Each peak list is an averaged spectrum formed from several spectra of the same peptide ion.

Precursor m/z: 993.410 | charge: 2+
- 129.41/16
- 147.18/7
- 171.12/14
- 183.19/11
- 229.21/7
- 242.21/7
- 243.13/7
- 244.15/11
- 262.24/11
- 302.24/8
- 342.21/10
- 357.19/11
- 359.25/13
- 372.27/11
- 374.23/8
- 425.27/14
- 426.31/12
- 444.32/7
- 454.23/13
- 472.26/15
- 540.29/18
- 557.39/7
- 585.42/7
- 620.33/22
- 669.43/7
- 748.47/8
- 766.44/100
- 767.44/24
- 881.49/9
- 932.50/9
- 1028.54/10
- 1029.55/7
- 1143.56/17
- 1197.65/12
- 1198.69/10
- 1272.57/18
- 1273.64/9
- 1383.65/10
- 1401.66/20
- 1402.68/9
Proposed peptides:
1. LGADDLEEDFDPEDYDK (99%)
Modifications: none; Theoretical neutral mass: 1984.8062 Da; Backbone bonds with an ion: 15 of 16
Matched peaks: 147.18 -> y1, 262.24 -> y2, 425.27 -> y3, 540.29 -> y4, 669.43 -> y5, 766.44 -> y6, 881.49 -> y7, 1028.54 -> y8, 1143.56 -> y9, 1272.57 -> y10, 1401.66 -> y11, 171.12 -> b2, 242.21 -> b3, 357.19 -> b4, 472.26 -> b5, 585.42 -> b6, 244.15 -> y2-18, 748.47 -> y6-18, 1383.65 -> y11-18, 454.23 -> b5-18, 444.32 -> a5, 557.39 -> a6, 767.44 -> y6+i, 1029.55 -> y8+i, 1273.64 -> y10+i, 1402.68 -> y11+i

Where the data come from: The biological source of the sample is Zea mays. For these spectra the fragmentation method was HCD. Fragment masses are of low resolution, good to about 0.5 m/z.